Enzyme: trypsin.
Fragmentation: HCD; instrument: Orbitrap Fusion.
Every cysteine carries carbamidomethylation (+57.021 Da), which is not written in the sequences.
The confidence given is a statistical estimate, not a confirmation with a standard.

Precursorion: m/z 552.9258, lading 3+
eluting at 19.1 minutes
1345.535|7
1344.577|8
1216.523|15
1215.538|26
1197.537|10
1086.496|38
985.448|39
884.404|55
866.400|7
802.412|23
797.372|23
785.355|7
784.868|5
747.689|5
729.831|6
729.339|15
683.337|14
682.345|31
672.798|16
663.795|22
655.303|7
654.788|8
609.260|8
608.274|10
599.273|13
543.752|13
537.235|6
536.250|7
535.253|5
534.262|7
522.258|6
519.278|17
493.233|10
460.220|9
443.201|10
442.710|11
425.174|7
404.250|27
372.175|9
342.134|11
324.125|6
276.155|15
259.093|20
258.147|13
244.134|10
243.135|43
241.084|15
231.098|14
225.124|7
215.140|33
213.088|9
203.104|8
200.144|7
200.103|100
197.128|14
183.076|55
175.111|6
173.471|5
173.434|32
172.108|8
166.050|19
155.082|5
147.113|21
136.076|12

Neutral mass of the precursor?
1655.756 Da [(m/z − 1.00728) × 3].

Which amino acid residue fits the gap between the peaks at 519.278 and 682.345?
The difference is 163.067, which corresponds to tyrosine (Y), residue mass 163.063.

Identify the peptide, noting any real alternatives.
AQIEETTSDYDKEK
ID confidence: high

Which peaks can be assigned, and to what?
200.103 → b2
884.404 → y7
183.076 → b2-NH3
243.135 → internal IE
985.448 → y8
1086.496 → y9
215.140 → internal IE-CO
682.345 → y5
404.250 → y3
1215.538 → y10
797.372 → y6
663.795 → y11-H2O++
147.113 → y1
259.093 → internal EE
519.278 → y4
672.798 → y11++
241.084 → internal EE-H2O
276.155 → y2
729.339 → y12++
231.098 → internal ET
258.147 → y2-H2O
543.752 → y9++
599.273 → y10-H2O++
136.076 → Imm-Y
442.710 → y7++
1197.537 → y10-H2O
493.233 → y8++
608.274 → y10++
213.088 → internal ET-H2O
372.175 → internal IEE
203.104 → internal TT
1344.577 → y11
172.108 → a2
655.303 → b6-NH3
866.400 → y7-H2O
225.124 → internal IE-H2O

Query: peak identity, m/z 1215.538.
The peak at m/z 1215.538 is y10: the last 10 residues (ETTSDYDKEK), charge 1+.

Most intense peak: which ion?
m/z 200.103 = b2; the first 2 residues (AQ), charge 1+.